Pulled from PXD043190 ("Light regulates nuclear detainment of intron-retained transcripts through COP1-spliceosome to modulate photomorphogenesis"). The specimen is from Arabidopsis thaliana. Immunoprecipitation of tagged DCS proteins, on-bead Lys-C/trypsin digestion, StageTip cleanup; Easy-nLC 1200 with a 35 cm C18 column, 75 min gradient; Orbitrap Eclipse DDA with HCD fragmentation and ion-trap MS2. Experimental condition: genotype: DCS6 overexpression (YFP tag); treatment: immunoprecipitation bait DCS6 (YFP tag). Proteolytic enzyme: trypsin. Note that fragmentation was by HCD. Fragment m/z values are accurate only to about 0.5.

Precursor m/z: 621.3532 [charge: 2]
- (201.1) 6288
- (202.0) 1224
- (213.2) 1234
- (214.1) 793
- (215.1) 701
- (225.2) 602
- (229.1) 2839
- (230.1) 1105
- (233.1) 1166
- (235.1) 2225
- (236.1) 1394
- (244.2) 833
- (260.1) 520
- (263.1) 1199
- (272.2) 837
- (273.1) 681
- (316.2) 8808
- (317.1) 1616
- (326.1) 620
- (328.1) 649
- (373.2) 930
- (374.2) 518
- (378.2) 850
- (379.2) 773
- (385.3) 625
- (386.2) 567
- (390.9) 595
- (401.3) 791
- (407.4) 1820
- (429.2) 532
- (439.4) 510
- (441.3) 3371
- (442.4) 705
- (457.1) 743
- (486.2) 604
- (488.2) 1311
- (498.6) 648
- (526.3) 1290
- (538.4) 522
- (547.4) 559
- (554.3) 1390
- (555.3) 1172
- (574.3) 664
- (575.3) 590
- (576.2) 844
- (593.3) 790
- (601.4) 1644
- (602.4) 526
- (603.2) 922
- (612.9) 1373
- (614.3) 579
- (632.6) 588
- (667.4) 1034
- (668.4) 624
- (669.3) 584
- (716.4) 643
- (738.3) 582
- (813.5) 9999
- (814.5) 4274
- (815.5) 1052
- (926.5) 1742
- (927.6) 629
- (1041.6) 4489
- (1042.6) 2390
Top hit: SLDLPDIDILK
Confidence: firm
Modifications: none
Mass error: +0.3 ppm
Bonds covered: 8 of 10
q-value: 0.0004
Order not shown by the fragments: S1-L2, L10-K11
Fragment ions: y(2) 260.1, y(3) 373.2, y(4) 488.2, y(5) 601.4, y(6) 716.4, y(7) 813.5, y(7)++ 407.4, y(8) 926.5, y(9) 1041.6, b(2) 201.1, b(3) 316.2, b(4) 429.2, b(5) 526.3, a(4) 401.3, y(5) isotope 602.4, y(7) isotope 814.5, y(8) isotope 927.6, y(9) isotope 1042.6